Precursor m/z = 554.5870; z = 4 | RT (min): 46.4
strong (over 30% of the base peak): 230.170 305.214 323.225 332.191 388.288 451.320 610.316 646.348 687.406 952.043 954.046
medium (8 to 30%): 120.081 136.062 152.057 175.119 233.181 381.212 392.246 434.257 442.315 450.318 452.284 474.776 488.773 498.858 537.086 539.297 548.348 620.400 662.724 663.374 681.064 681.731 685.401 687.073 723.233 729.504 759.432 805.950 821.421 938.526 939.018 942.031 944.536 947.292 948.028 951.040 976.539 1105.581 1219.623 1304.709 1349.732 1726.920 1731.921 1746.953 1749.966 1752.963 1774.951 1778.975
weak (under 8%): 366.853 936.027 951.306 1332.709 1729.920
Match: [+304.2071]-SRDLAEENLK[+304.2071]K[+304.2071], probability 0.99
Formula: C78[13C]21H170N20[15N]6O29
Theoretical neutral mass: 2214.3154 Da
Precursor mass error: +1.6 ppm
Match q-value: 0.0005
Source protein: Inositol 1,4,5-triphosphate receptor associated 2 (Irag2, Q60664)
Taxon: Mus musculus
Order not shown by the fragments: L4-E6
Ions assigned:
y1	451.320
tag ion	305.214
b3++	332.191
b3-NH3	646.348
b8++	610.316
a9	1304.709
b3	663.374
b6	976.539
b8	1219.623
y2++	442.315
b4-NH3	759.432
y3++	498.858
b7	1105.581
b6++	488.773
b2	548.348
b1	392.246
y5++	620.400
b9	1332.709

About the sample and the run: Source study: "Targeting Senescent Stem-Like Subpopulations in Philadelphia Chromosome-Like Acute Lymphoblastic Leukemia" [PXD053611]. The biological material was derived from Mus musculus. Sample conditions: run type: fraction series; material: leukemia cells from xenograft; health: CRLF2-rearranged Ph-like B-cell acute lymphoblastic leukemia; treatment: ruxolitinib in vivo; extract: TiO2 phosphopeptide enrichment; mixed channels: ruxolitinib 0, 3, 7, 28, 56 days in two xenograft models; fraction: 7. The sample was digested using trypsin. MS2 spectra: HCD, acquired on Q Exactive HF.